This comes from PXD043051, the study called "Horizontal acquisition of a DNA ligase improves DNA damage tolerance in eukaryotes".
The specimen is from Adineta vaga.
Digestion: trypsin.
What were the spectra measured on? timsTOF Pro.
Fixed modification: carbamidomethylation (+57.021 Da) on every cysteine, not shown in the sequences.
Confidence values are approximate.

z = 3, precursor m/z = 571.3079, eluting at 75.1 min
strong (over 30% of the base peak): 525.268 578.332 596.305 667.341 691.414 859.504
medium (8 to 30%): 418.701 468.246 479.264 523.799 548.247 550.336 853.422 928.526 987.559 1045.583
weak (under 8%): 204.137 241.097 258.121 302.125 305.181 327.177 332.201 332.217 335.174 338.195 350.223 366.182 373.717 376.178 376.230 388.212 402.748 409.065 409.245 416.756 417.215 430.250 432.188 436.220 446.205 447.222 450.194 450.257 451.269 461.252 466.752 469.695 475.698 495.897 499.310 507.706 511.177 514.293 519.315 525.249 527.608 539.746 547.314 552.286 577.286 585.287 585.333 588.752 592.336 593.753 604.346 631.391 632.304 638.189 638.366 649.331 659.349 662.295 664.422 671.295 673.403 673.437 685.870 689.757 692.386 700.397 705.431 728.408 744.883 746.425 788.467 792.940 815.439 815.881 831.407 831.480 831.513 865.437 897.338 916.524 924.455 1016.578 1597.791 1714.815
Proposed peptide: LDLHVLPAWAAGYTGK
Match confidence: firm, 99%
PTMs: none | Elemental formula: C81H122N20O21 | Mass error: -4.4 ppm | Intensity explained: 68% | Bonds covered: 12 of 15 | Measured neutral mass: 1710.902 Da
What each peak is:
667.341: y7
596.305: y6
691.414: b6
859.504: b8
578.332: b5
525.268: y5
853.422: y8
479.264: b4
418.701: y8-NH3^2
1045.583: b9
550.336: a5
468.246: y4
924.455: y9
788.467: b7
831.513: a8
649.331: y7-H2O
451.269: a4
585.333: b11-H2O^2
514.293: b9-H2O^2
305.181: y3
204.137: y2
461.252: b4-H2O
673.403: b6-H2O
685.870: y13^2